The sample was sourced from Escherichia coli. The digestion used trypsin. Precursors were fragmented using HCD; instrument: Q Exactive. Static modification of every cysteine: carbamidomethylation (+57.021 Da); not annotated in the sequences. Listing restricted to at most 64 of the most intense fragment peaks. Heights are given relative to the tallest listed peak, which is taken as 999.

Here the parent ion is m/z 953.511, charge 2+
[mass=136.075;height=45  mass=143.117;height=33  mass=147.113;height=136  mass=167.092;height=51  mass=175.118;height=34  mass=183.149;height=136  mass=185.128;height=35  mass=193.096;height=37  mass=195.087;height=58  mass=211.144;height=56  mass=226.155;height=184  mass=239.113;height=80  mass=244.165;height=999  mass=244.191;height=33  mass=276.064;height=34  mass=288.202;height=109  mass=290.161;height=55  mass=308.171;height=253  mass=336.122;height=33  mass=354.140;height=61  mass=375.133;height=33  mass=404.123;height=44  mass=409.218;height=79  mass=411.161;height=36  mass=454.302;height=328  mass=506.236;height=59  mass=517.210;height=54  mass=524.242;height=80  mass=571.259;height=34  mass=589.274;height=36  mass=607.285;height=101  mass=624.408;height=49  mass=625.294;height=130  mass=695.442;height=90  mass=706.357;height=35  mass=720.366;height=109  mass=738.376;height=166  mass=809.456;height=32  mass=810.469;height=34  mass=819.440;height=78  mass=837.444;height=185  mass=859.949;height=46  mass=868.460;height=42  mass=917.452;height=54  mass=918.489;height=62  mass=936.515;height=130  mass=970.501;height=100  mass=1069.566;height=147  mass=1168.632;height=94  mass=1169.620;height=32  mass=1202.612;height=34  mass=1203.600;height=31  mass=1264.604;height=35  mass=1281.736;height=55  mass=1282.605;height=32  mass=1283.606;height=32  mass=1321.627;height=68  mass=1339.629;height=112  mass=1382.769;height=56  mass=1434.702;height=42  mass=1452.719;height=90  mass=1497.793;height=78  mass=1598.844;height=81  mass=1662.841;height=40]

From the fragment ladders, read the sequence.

The neutral mass is 1905.007 Da for the 2+ precursor at m/z 953.511.

y ladder from the C-terminus, baseline water + proton = 19.018:
y1 147.113: +128.095 = K
y2 244.165: +97.052 = P
y4 454.302: +210.137 = maybe L/I + P; order not shown
y6 624.408: +170.106 = maybe A + V, or G + L/I; order not shown
y7 695.442: +71.034 = A
y8 810.469: +115.027 = D
y9 970.501: +160.032 = C(+57.02)
y10 1069.566: +99.065 = V
y11 1168.632: +99.066 = V
y12 1281.736: +113.104 = L/I
y13 1382.769: +101.033 = T
y14 1497.793: +115.024 = D
y15 1598.844: +101.051 = T
Beyond the last y ion, up to the whole peptide (MH+): 307.17 = residues left unassigned

b ions: N-terminus first, starting mass one proton (1.007):
b? 308.171: +307.164 = residues left unassigned
b? 409.218: +101.047 = T
b? 524.242: +115.024 = D
b? 625.294: +101.052 = T
b? 738.376: +113.082 = L/I
b? 837.444: +99.068 = V
b? 936.515: +99.071 = V
b? 1282.605: +346.090 = maybe C(+57.02) + W; order not shown
b? 1339.629: +57.024 = G
b? 1452.719: +113.090 = L/I
b? 1662.841: +210.122 = maybe L/I + P; order not shown
Beyond the last b ion, up to the whole peptide (MH+, less water): 225.16 = maybe K + P; order not shown

The steps fix [307.164]TDTLVVCDAGL[210.122]PK, where a mass stands for residues that they leave open. Leu and Ile weigh the same, so both are written L.

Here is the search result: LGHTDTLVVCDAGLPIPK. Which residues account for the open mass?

The gap of 307.164 is LGH, calculated 307.164.
The gap of 210.122 is PI, calculated 210.137.
Peptide mass: 1905.003 Da (calculated).

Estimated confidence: 0.99
Peak identities:
143.117	a2
147.113	y1
167.092	internal GH-CO
183.149	internal LP-CO
195.087	internal GH
211.144	internal LP
226.155	y2-H2O
239.113	internal HT
244.165	y2
276.064	internal CD
290.161	b3-H2O
308.171	b3
354.140	internal HTD
375.133	internal VCD
404.123	internal CDAG
409.218	b4
411.161	internal GHTD
454.302	y4
506.236	b5-H2O
524.242	b5
607.285	b6-H2O
624.408	y6
625.294	b6
695.442	y7
720.366	b7-H2O
738.376	b7
809.456	a8
810.469	y8
819.440	b8-H2O
837.444	b8
859.949	y16-NH3^2+
868.460	y16^2+
936.515	b9
970.501	y9
1069.566	y10
1168.632	y11
1264.604	b12-H2O
1281.736	y12
1282.605	b12
1283.606	b12 M+1
1321.627	b13-H2O
1339.629	b13
1382.769	y13
1434.702	b14-H2O
1452.719	b14
1497.793	y14
1598.844	y15
1662.841	b16